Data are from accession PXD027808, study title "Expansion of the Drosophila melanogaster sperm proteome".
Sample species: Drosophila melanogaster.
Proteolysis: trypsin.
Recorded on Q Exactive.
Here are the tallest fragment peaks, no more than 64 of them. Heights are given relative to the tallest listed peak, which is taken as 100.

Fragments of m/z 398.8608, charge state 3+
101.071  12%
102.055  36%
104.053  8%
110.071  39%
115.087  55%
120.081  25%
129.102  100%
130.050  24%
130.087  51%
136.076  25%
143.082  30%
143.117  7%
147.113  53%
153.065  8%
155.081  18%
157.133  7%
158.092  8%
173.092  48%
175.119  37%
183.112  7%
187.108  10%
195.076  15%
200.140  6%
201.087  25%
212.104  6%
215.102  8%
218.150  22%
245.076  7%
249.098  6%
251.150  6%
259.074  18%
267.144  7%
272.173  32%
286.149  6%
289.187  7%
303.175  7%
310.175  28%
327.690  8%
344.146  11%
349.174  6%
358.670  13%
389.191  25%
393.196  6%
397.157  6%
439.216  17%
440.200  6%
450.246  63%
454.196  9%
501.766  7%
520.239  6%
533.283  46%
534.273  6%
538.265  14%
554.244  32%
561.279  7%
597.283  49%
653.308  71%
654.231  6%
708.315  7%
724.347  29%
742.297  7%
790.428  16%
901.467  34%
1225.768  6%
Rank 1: (ac)-SM(ox)QHHNLAAK - almost certain
PTMs: acetylation on the N-terminus and oxidation on M2
Calculated mass: 1193.5611 Da
Error: -0.5 ppm
Intensity explained: 33%
Backbone bonds with an ion: 6 of 9
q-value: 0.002
Observed mass: 1193.561 Da
Interpreted peaks:
  147.113 y1
  218.150 y2
  289.187 y3
  790.428 y7
  130.050 b1
  397.157 b6^2+
  129.102 y1-H2O
  130.087 y1-NH3
  200.140 y2-H2O
  901.467 y8-NH3
  259.074 b2-H2O
  102.055 a1
  101.071 imm. Q
  104.053 imm. M
  110.071 imm. H